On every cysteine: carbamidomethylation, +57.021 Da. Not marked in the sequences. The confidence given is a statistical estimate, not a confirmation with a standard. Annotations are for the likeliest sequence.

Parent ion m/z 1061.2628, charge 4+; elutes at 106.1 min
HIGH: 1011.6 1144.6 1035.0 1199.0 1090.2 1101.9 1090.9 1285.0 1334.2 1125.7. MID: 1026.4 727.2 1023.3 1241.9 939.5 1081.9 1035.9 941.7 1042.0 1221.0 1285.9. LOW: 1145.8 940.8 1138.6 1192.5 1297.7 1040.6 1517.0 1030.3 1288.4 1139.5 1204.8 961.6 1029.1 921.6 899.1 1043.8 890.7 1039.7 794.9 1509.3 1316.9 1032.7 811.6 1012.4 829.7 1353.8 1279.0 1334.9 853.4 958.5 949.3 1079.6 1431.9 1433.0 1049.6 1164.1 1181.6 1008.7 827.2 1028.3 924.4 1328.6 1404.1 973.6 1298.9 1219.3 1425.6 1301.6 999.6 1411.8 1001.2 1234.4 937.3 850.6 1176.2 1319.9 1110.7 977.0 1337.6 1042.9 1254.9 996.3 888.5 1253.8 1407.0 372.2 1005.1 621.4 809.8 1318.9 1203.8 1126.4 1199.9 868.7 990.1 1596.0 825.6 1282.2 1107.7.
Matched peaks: 1337.6 -> y12, 1042.0 -> y19^2, 1090.2 -> y20^2 +P, 1221.0 -> y22^2 +NF, 1411.8 -> y25^2 +HDE, 941.7 -> y25^3, 1517.0 -> y27^2 +PI, 1011.6 -> y27^3, 1101.9 -> y30^3 +ISA, 1125.7 -> y31^3 +A, 1144.6 -> y32^3 +G, 1199.0 -> y33^3 +Y, 1241.9 -> y34^3 +E, 939.5 -> b8, 1192.5 -> b11-H2O, 1081.9 -> y20-H2O^2 or y20-NH3^2, 1285.0 -> y35^3 or b35^3, 1334.2 -> y36^3 or y24-H2O^2
Leading candidate: ELFEEYGAISAPIHDENFPGQTCISVN[+0.9840]EEVAHGIPSKR (60%); else ELFEEYGAISAPIHDENFPGQTCISVNEEVAHGIPSKR selected as M+1 (10%); else ELFEEYGAISAPIHDENFPGQ[+0.9840]TCISVNEEVAHGIPSKR (5%)
Observed mass: 4241.022 Da

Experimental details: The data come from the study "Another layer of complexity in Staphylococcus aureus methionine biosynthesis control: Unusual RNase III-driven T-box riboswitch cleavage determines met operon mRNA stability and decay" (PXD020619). The sample was taken from Staphylococcus aureus subsp. aureus str. Newman. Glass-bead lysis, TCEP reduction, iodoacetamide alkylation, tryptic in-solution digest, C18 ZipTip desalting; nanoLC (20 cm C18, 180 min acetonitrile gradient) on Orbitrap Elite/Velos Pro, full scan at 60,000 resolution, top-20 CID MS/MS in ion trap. Experimental condition: strain: Newman; material: cells; medium: chemically defined medium without methionine; treatment: methionine addition after methionine deprivation; dose: 10 mM methionine; time: 240 min after methionine addition; method: Orbitrap Elite, label-free. The digesting enzyme was trypsin. MS/MS fragmentation: CID. Expect fragment mass errors of up to 0.5 m/z.